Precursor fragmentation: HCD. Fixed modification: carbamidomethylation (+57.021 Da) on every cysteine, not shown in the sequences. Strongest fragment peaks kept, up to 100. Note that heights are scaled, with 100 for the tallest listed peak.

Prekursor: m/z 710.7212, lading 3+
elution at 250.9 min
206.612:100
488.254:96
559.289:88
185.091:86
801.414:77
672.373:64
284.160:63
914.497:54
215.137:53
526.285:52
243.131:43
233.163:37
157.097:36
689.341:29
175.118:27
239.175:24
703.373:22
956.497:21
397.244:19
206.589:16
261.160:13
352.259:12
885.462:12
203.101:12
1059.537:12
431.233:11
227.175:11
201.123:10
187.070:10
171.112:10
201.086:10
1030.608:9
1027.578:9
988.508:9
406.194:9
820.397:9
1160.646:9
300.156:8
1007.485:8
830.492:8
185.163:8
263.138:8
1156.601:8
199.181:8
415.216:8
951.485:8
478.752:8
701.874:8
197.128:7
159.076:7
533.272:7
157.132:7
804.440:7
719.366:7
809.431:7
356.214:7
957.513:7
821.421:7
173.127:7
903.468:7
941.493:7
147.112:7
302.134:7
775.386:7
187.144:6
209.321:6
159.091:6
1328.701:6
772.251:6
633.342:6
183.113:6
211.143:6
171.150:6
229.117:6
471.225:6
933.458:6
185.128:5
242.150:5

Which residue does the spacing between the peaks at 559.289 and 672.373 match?
With a residue mass of 113.084, leucine or isoleucine (L/I) matches the gap of 113.084.

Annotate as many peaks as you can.
157.10 → a2+
157.13 → int. LA-CO
171.11 → int. AV
175.12 → y1+
185.09 → b2+
185.13 → int. LA
187.14 → int. LT-CO
197.13 → int. LT-H2O
199.18 → int. IL-CO
201.09 → int. AE
215.14 → int. LT
227.18 → int. IL
242.15 → int. LAG
243.13 → int. LE
284.16 → b3+
302.13 → int. TAE
356.21 → int. EIL
397.24 → b4+
406.19 → int. LEY
415.22 → int. LTAE
431.23 → y4+
471.23 → y5-NH3+
488.25 → y5+
526.29 → b5+
559.29 → y6+
672.37 → y7+
689.34 → b6+
801.41 → y8+
885.46 → b8-H2O+
903.47 → b8+
914.50 → y9+
956.50 → b9-H2O+
1027.58 → y10+
1328.70 → y13+

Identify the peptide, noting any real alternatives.
- (+42.01)-AAVLEYLTAEILELAGNAAR	99%

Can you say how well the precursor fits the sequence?
From the calculated m/z, 710.7196, an error of +2.3 ppm follows.

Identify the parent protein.
Histone H2A type 1-B/E (H2AC4, P04908), residues 53 to 72 (shared; other genes: 12).